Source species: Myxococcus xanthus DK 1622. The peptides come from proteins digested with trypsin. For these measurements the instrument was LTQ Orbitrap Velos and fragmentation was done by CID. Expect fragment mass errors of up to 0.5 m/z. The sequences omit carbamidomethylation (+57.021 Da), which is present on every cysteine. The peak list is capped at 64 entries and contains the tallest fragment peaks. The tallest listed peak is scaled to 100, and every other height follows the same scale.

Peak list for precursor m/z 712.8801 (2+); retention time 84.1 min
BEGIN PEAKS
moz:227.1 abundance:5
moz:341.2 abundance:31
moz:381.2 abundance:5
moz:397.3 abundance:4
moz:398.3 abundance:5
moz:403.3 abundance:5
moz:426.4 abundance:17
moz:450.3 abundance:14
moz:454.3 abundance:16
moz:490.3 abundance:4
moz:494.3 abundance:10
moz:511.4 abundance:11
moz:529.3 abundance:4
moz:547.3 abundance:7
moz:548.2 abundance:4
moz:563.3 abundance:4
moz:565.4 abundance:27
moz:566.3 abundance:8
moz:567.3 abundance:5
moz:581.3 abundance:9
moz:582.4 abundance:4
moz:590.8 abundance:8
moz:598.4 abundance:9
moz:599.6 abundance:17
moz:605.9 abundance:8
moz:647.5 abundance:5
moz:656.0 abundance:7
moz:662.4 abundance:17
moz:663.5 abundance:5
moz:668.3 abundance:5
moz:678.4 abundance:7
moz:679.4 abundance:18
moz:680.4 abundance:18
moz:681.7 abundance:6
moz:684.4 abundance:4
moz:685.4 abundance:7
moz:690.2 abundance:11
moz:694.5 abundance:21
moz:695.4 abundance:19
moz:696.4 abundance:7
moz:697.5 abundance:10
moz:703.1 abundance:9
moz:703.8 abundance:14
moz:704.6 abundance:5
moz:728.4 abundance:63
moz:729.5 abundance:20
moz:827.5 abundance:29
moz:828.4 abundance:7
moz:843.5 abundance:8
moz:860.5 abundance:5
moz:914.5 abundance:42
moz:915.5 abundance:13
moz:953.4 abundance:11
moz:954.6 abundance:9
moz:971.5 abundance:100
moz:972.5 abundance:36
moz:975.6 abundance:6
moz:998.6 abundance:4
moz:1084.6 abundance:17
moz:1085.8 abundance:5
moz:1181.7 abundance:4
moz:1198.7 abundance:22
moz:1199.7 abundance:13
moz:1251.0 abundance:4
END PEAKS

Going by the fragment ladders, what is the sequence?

The neutral mass is 1423.746 Da for the 2+ precursor at m/z 712.8801.

y series (read from the C-terminus; start 19.018, water plus a proton):
y? 450.3: +431.3 = residues left unassigned
y? 565.4: +115.1 = D
y? 728.4: +163.0 = Y
y? 827.5: +99.1 = V
y? 914.5: +87.0 = S
y? 971.5: +57.0 = G
y? 1084.6: +113.1 = L/I
y? 1198.7: +114.1 = N
Whole peptide (MH+) minus the last y ion: 226.1 = possibly E + P, or L/I + L/I

Here is the b series, read from the N-terminus and starting from a proton (1.007):
b2 227.1: +226.1 = possibly E + P, or L/I + L/I
b3 341.2: +114.1 = N
b4 454.3: +113.1 = L/I
b5 511.4: +57.1 = G
b6 598.4: +87.0 = S
b7 697.5: +99.1 = V
b8 860.5: +163.0 = Y
b9 975.6: +115.1 = D
What remains between the final b ion and the whole peptide (MH+, less water)? 431.1 = residues left unassigned

That gives {226.1}NLGSVYD{431.3}; these steps do not settle the rest. Any L could be I.

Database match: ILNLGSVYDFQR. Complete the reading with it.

- IL: calculated 226.168, observed 226.1
- FQR: calculated 431.228, observed 431.3
Calculated mass 1423.746 Da; observed 1423.746 Da.

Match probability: 0.99
Assigned peaks: [(971.5, "y8"), (728.4, "y5"), (914.5, "y7"), (972.5, "y8+i"), (341.2, "b3"), (827.5, "y6"), (565.4, "y4"), (1198.7, "y10"), (729.5, "y5+i"), (679.4, "b7-18"), (426.4, "a4"), (1084.6, "y9"), (454.3, "b4"), (450.3, "y3"), (703.8, "parent-18^2"), (915.5, "y7+i"), (1199.7, "y10+i"), (511.4, "b5"), (953.4, "y8-18"), (494.3, "b5-17"), (697.5, "b7"), (598.4, "b6"), (581.3, "b6-17"), (566.3, "y4+i"), (843.5, "b8-17"), (828.4, "y6+i"), (547.3, "y4-18"), (975.6, "b9"), (860.5, "b8"), (1085.8, "y9+i"), (227.1, "b2"), (582.4, "b6-17+i")]